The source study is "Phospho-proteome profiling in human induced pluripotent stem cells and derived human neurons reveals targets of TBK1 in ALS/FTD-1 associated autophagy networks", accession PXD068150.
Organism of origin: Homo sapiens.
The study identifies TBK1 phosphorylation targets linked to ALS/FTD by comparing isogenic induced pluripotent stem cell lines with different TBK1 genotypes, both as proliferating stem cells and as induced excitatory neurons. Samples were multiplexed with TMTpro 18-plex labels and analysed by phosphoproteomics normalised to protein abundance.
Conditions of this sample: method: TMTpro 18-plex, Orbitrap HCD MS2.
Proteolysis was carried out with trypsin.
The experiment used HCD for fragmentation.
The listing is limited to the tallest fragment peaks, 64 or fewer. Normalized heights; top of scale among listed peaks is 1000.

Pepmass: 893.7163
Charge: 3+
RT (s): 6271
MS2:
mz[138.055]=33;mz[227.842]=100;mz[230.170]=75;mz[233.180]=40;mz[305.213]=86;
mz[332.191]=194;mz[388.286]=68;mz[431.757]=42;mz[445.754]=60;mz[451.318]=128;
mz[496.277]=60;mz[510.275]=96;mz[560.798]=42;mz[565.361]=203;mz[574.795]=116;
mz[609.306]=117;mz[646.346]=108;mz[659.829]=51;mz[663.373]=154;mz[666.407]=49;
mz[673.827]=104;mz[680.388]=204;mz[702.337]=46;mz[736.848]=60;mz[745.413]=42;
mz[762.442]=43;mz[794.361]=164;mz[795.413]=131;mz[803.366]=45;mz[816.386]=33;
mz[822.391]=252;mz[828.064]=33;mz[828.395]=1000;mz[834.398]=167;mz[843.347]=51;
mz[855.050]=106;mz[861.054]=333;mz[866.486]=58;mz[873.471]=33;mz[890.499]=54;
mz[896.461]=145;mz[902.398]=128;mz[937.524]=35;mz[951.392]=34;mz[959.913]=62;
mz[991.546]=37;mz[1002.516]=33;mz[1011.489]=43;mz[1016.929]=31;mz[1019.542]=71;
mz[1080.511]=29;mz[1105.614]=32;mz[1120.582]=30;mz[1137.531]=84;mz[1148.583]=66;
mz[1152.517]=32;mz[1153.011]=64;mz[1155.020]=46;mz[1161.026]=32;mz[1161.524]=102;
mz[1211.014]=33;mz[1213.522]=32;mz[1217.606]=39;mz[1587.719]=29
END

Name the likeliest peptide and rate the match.
1. (+304.21)-RSDVQEES(+79.97)EGS(+79.97)DTDDNK(+304.21) 0.99

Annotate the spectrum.
861.05 (precursor-H3PO4³⁺); 680.39 (y3); 565.36 (y2); 332.19 (b3²⁺); 663.37 (b3); 896.46 (y5); 795.41 (y4); 451.32 (y1); 609.31 (b8-H3PO4²⁺); 574.80 (b7²⁺); 646.35 (b3-NH3); 673.83 (b9-H3PO4²⁺); 510.28 (b6²⁺); 305.21 (whole tag); 1137.53 (y8-H3PO4); 1019.54 (b6); 1148.58 (b7); 445.75 (b5²⁺); 890.50 (b5); 843.35 (b12-H3PO4²⁺); 702.34 (b10-H3PO4²⁺); 1011.49 (y6); 762.44 (b4); 745.41 (b4-NH3); 1217.61 (b8-H3PO4); 991.55 (a6); 951.39 (b14-H3PO4²⁺); 1002.52 (b6-NH3); 873.47 (b5-NH3); 1120.58 (a7); 1080.51 (y7-H3PO4)